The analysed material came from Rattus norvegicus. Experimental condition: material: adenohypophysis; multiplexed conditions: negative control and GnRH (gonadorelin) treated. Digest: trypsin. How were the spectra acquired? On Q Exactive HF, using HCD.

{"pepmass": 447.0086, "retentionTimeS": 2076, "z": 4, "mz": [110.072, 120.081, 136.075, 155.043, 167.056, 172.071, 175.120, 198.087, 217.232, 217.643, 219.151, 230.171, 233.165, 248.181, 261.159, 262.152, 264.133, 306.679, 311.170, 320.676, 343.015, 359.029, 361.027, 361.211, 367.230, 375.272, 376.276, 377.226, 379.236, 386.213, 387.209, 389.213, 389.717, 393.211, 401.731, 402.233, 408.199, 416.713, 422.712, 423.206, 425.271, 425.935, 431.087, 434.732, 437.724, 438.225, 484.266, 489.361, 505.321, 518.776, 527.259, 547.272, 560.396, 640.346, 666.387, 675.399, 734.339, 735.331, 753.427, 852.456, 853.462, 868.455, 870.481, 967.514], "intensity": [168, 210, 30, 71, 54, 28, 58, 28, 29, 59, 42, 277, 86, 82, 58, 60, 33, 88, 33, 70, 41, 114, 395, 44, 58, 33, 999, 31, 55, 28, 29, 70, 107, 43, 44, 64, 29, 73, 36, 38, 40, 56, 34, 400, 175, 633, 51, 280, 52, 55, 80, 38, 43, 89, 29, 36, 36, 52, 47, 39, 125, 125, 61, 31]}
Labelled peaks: 376.276 y1 +K[+229.1629]; 489.361 y2 +I; 560.396 y3 +A; 367.230 b1 +[+229.1629]-H; 527.259 b2 +C[+57.0215]; 264.133 b2²⁺; 640.346 b3 +I; 320.676 b3²⁺; 753.427 b4 +L; 868.455 b5 +D; 434.732 b5²⁺; 967.514 b6 +V; 484.266 b6²⁺; 518.776 b7-H2O²⁺; 387.209 int C[+57.0215]IL; 110.072 immonium H; 230.171 intact tag
Leading candidate: [+229.1629]-HC[+57.0215]ILDVSGNAIK[+229.1629]
Probability correct: 0.99
Modified residues: a TMT 6/10/11-plex tag on the N-terminus, carbamidomethylation on C2 and a TMT 6/10/11-plex tag on K12; Elemental formula: C72[13C]8H135N19[15N]2O22S; Share of listed intensity explained: 44%; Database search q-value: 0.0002; Residues the ladder does not order: S7-N9